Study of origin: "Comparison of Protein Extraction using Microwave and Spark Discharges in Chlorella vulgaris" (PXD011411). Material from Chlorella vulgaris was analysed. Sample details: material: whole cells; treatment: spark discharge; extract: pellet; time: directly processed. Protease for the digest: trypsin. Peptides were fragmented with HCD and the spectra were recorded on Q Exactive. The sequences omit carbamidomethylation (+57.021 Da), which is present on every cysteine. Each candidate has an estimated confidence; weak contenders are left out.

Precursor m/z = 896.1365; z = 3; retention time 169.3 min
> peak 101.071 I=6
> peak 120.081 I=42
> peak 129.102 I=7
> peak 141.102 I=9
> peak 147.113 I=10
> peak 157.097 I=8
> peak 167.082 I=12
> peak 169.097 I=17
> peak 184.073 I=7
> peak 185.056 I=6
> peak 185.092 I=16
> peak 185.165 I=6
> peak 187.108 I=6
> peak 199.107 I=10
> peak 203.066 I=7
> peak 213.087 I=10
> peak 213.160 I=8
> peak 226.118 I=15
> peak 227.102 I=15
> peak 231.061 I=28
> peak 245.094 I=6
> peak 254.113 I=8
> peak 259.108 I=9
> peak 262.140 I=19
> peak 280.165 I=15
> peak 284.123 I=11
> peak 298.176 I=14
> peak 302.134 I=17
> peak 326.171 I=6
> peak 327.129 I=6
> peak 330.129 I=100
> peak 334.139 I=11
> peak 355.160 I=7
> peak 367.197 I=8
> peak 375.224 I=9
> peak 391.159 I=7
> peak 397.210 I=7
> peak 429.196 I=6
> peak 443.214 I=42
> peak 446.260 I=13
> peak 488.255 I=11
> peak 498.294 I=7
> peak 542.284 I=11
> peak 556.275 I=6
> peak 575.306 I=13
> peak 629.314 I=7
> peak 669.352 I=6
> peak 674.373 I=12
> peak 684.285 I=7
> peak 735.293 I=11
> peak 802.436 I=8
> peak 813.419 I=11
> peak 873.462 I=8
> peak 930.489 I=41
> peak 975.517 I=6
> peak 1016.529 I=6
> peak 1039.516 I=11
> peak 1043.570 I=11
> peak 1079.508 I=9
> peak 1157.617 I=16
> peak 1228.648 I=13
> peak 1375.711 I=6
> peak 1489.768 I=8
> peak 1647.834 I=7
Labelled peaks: 147.11 = y1+; 262.14 = y2+; 375.22 = y3+; 446.26 = y4+; 575.31 = y5+; 674.37 = y6+; 802.44 = y7+; 873.46 = y8+; 930.49 = y9+; 1043.57 = y10+; 1157.62 = y11+; 1228.65 = y12+; 1375.71 = y13+; 1489.77 = y14+; 1647.83 = y16+; 231.06 = b2+; 330.13 = b3+; 443.21 = b4+; 542.28 = b5+; 629.31 = b6+; 129.10 = y1-H2O+; 203.07 = a2+; 302.13 = a3+; 157.10 = int. SP-CO; 167.08 = int. SP-H2O; 169.10 = int. VS-H2O; 185.09 = int. SP; 185.17 = int. VI-CO; 187.11 = int. VS; 213.16 = int. VI; 280.17 = int. PSI-H2O; 298.18 = int. PSI; 429.20 = int. EAID; 498.29 = int. PSILS; 101.07 = Imm-Q; 120.08 = Imm-F
ID: DDVIVSPSILSANFANLGAQVEAIDK, probability 99%
Calculated mass: 2685.3861 Da | Error: +0.6 ppm | Bonds covered: 20 of 25 | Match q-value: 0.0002 | Protein match: Ribulose-phosphate 3-epimerase (D9Q98_006497, A0A9D4YVA8) | Position in protein: 40-65 | Stretches of unproven order: P7-L10, S11-A12